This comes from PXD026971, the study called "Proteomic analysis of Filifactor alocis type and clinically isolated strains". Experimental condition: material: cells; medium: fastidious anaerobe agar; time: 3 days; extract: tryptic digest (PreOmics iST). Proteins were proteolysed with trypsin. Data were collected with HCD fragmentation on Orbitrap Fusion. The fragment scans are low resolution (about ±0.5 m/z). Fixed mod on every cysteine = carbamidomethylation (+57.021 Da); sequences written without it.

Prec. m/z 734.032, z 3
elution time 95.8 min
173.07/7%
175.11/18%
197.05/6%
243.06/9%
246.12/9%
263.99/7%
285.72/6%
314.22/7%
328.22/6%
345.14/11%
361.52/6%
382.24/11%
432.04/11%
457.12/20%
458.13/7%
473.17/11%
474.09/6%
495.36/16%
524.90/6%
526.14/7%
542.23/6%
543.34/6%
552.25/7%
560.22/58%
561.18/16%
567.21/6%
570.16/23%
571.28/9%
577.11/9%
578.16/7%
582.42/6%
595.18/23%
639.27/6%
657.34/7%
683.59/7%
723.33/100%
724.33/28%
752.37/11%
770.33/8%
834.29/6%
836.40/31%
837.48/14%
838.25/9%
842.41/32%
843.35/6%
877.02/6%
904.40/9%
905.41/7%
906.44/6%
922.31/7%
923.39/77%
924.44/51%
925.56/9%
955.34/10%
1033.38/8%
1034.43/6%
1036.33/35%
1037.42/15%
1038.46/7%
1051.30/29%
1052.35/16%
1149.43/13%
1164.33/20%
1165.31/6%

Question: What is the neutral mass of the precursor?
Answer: With 1.00728 as the proton mass, (m/z − 1.00728) × 3 = 2199.074 Da.

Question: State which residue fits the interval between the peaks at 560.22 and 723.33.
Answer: Taking the difference yields 163.11, in agreement with tyrosine (Y), residue mass 163.06.

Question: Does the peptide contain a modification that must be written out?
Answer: No, nothing to report.

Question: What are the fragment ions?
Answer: 175.11 = y1, 246.12 = y2, 345.14 = y3, 173.07 = y3++, 473.17 = y4, 560.22 = y5, 723.33 = y6, 836.40 = y7, 923.39 = y8, 1036.33 = y9, 1149.43 = y10, 432.04 = b4, 595.18 = b5, 922.31 = b8, 1051.30 = b9, 526.14 = b9++, 1164.33 = b10, 639.27 = b11++, 542.23 = y5-H2O, 577.11 = b5-H2O, 1033.38 = b9-H2O, 561.18 = y5 M+1, 724.33 = y6 M+1, 837.48 = y7 M+1, 924.44 = y8 M+1, 1034.43 = b9-H2O M+1, 1037.42 = y9 M+1, 1052.35 = b9 M+1, 1165.31 = b10 M+1

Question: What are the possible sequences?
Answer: SSEQYPTEEIISLYSQVAR
Match probability: 99%
Runners-up: none close

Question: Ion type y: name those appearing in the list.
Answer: y1, y2, y3, y4, y5, y6, y7, y8, y9 and y10.

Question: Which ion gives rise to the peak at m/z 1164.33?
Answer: m/z 1164.33 represents b10, namely the first 10 residues (SSEQYPTEEI), charge 1+.

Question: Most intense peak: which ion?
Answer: You are looking at y6 at m/z 723.33, which corresponds to the last 6 residues (YSQVAR), charge 1+.